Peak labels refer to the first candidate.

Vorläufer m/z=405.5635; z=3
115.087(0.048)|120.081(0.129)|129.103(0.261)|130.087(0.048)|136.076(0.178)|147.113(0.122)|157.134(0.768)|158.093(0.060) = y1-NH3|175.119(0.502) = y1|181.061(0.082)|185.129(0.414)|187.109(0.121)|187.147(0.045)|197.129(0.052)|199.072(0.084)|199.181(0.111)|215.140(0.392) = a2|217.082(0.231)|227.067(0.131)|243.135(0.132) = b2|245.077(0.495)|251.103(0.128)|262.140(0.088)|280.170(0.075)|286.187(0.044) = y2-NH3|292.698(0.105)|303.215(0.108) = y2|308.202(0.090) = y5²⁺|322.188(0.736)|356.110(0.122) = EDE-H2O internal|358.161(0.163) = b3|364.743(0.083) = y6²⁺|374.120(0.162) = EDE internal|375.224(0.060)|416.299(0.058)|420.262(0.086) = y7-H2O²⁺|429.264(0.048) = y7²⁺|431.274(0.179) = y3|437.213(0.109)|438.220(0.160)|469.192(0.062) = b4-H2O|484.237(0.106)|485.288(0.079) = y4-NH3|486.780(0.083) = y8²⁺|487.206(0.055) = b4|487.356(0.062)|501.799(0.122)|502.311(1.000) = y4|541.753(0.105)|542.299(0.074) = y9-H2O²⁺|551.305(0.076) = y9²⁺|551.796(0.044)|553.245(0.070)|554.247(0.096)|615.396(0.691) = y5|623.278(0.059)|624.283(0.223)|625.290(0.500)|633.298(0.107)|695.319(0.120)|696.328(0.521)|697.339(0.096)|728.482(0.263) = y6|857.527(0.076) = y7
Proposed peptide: LEDELIAQKR
Probability: 0.99
Modifications: none; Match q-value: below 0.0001; From protein: Isoform 3 of Dystonin (DST, Q03001-3); Residues: 1831-1840; Neutral mass: 1213.669 Da; Order taken from the database: none

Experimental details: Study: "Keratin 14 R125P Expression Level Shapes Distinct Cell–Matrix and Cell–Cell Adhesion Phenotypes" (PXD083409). Origin (species): Homo sapiens. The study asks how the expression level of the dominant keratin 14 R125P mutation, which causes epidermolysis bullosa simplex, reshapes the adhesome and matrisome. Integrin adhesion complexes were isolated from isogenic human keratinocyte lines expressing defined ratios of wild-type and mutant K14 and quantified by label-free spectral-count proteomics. Recorded for this sample: material: integrin adhesion complexes from keratinocytes; time: 72 h culture; extract: DTBP-crosslinked integrin adhesion complex isolation, in-gel trypsin digestion. Digestion of the proteins employed trypsin. The experiment used Q Exactive HF as its mass spectrometer.